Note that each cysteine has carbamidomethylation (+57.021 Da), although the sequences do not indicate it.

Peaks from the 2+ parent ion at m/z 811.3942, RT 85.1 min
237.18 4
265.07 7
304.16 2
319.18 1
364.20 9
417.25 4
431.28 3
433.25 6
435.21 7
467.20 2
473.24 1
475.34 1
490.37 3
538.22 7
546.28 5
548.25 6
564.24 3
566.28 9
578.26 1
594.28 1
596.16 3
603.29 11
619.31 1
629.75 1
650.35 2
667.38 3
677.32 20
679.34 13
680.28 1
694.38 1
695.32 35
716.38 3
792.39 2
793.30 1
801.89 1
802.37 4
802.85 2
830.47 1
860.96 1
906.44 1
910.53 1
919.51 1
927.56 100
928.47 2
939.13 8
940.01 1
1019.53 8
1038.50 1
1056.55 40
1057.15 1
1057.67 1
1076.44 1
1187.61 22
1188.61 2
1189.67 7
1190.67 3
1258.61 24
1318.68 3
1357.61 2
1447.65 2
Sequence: TYVAMEPNLGLEER
P(correct): 99%
Also possible: none found
Mass error: -4.9 ppm | Cleavages seen: 12 of 13 | Protein match: 14-3-3 domain-containing protein (AB1Y20_000121, A0AB34K6X7) | Protein's organism: Prymnesium parvum | Stretches of unproven order: T1-Y2
Fragment matches: 237.18 = a2 | 265.07 = b2 | 304.16 = y2 | 364.20 = b3 | 417.25 = b4-H2O | 433.25 = y3 | 435.21 = b4 | 538.22 = a5 | 546.28 = y4 | 548.25 = b5-H2O | 566.28 = b5 | 603.29 = y5 | 667.38 = a6 | 677.32 = b6-H2O | 679.34 = y12 2+ | 695.32 = b6 | 716.38 = y6 | 792.39 = b7 | 802.37 = p-H2O 2+ | 906.44 = b8 | 927.56 = y8 | 928.47 = y8 iso1 | 1019.53 = b9 | 1056.55 = y9 | 1187.61 = y10 | 1188.61 = y10 iso1 | 1189.67 = b11 | 1190.67 = b11 iso1 | 1258.61 = y11 | 1318.68 = b12 | 1357.61 = y12 | 1447.65 = b13

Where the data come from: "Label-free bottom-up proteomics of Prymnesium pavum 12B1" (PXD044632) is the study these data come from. The sample was taken from Prymnesium parvum. Sample conditions: strain: 12B1; material: lyophilized cell pellet; extract: tryptic peptides (urea/SDS lysate). The digesting enzyme was trypsin. Acquired on Orbitrap Fusion with CID. Fragments were measured at unit resolution, so match them within 0.5 m/z.